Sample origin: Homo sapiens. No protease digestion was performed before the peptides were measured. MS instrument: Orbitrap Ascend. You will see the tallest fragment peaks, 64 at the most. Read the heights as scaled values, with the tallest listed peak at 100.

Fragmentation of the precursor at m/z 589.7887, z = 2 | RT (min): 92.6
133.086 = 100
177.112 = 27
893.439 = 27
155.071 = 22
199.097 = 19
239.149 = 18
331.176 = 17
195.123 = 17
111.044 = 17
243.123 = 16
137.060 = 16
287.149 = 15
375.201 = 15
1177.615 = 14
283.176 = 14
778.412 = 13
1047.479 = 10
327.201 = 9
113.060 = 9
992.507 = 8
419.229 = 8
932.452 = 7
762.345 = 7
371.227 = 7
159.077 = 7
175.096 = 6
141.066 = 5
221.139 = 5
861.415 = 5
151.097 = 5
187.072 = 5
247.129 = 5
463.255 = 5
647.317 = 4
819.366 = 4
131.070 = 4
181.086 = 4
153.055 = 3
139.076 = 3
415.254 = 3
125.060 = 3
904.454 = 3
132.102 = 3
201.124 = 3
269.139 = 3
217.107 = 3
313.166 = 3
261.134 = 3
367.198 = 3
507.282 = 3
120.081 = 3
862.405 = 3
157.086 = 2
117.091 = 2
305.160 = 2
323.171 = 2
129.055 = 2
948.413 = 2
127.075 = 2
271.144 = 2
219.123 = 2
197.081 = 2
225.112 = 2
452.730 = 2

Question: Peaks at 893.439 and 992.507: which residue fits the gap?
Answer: Difference 99.068, in line with valine (V) (residue mass 99.068).

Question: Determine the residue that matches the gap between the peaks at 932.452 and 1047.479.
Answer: They sit 115.027 apart, and that matches aspartate (D) (residue mass 115.027).

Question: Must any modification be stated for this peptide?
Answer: Modifications to report: none.

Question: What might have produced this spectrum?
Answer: GEVDFRDIDL (prob. 0.99)

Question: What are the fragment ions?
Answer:
imm F	120.081
y_1	132.102
a_2	159.077
b_2	187.072
y_2	247.129
y_6	778.412
b_7	819.366
y_7	893.439
a_8	904.454
b_8	932.452
y_8	992.507
b_9	1047.479

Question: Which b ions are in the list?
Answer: b2, b7, b8 and b9.